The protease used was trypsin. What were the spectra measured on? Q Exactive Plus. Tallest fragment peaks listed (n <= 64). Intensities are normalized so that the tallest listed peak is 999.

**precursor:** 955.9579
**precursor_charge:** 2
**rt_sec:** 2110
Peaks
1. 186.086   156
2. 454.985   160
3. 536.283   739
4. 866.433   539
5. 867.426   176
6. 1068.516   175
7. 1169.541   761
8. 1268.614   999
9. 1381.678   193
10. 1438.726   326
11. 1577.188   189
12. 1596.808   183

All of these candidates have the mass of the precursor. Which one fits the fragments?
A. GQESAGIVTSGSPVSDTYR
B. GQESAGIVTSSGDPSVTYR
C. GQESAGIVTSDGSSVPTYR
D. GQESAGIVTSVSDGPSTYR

C, i.e. GQESAGIVTSDGSSVPTYR.

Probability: 99%
Marked peaks: b2 186.086, y4 536.283, y8 866.433, y10 1068.516, y11 1169.541, y12 1268.614, y13 1381.678, y14 1438.726, y16 1596.808